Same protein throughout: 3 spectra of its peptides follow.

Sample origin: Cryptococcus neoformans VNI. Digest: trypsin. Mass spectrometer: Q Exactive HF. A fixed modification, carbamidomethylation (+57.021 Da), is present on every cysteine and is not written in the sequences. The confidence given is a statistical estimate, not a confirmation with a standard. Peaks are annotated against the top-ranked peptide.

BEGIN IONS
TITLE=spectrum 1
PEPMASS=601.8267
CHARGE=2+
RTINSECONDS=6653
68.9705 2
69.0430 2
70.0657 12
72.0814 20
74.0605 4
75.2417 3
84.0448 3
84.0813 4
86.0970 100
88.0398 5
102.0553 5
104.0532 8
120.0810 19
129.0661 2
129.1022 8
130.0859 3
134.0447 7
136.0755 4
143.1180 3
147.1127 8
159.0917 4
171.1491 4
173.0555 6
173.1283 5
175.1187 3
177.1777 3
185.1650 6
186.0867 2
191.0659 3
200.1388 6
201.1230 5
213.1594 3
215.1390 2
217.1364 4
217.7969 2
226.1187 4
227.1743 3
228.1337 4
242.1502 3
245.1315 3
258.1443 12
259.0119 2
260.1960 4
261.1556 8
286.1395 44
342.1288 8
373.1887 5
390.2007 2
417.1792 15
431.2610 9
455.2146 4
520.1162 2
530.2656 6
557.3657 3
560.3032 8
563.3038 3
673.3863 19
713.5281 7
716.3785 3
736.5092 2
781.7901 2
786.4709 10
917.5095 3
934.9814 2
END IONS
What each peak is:
84.0448 → immonium E-H2O
84.0813 → immonium K-NH3
86.0970 → immonium L/I
88.0398 → a1
102.0553 → immonium E
104.0532 → immonium M
129.1022 → y1-H2O
130.0859 → y1-NH3
147.1127 → y1
173.0555 → b2
200.1388 → internal LN-CO
217.1364 → internal LM-CO
227.1743 → internal IL
228.1337 → internal LN
245.1315 → internal LM
258.1443 → a3
261.1556 → y2
286.1395 → b3
417.1792 → b4
431.2610 → y4
530.2656 → b5
560.3032 → y5
673.3863 → y6
786.4709 → y7
917.5095 → y8
ID: DGLMILEGLNK - confident

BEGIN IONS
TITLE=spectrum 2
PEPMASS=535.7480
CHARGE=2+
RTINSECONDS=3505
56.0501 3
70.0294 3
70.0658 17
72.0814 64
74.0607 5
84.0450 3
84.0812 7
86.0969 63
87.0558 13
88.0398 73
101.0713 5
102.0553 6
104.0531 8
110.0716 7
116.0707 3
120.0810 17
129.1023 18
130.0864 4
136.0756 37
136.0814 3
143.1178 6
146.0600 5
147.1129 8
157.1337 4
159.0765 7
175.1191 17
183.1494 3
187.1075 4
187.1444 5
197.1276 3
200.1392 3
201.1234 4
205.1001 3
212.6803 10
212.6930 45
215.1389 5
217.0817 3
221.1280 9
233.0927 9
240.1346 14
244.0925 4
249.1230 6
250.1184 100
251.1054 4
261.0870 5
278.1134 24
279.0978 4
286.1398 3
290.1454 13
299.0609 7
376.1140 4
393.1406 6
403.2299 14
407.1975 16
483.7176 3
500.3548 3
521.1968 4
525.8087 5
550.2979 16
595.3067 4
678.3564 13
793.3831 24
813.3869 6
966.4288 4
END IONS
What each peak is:
84.0450 → immonium Q-NH3
86.0969 → immonium L/I
87.0558 → a1
88.0398 → immonium D
101.0713 → immonium Q
120.0810 → immonium F
136.0756 → immonium Y
175.1191 → y1
244.0925 → internal DQ
250.1184 → a2
261.0870 → b2-NH3
278.1134 → b2
279.0978 → internal YD
290.1454 → y2
376.1140 → b3-NH3
393.1406 → b3
403.2299 → y3
521.1968 → b4
550.2979 → y4
678.3564 → y5
793.3831 → y6
ID: NYDQFIDR - confident

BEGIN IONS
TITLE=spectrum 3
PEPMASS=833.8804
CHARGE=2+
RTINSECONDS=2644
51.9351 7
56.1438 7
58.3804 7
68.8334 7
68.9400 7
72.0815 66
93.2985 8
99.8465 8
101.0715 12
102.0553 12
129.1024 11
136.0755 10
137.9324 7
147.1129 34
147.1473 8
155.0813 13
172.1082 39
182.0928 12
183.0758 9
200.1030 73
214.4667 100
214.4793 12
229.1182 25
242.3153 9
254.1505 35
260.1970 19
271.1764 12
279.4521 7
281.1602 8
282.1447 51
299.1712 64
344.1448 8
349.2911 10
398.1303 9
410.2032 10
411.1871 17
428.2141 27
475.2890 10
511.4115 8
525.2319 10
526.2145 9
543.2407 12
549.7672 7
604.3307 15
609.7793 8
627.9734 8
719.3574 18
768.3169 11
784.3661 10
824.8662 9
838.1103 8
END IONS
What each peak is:
72.0815 → immonium V
101.0715 → a1
102.0553 → immonium E
129.1024 → y1-H2O
136.0755 → immonium Y
147.1129 → y1
172.1082 → a2
182.0928 → b2-H2O
183.0758 → b2-NH3
200.1030 → b2
229.1182 → internal VE
260.1970 → y2
271.1764 → a3
281.1602 → b3-H2O
282.1447 → b3-NH3
299.1712 → b3
344.1448 → internal VED
410.2032 → b4-H2O
411.1871 → b4-NH3
428.2141 → b4
475.2890 → y4
525.2319 → b5-H2O
526.2145 → b5-NH3
543.2407 → b5
604.3307 → y5
719.3574 → y6
768.3169 → b8-NH3
ID: QAVEDGNAYDENTIK - confident

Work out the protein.
Malic enzyme (CNAG_06638, J9VNX0).

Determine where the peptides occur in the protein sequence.
NYDQFIDR (273-280), DGLMILEGLNK (366-376), QAVEDGNAYDENTIK (585-599).

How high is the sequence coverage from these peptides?
The sequence coverage is 34 of 629 residues, equal to 5%.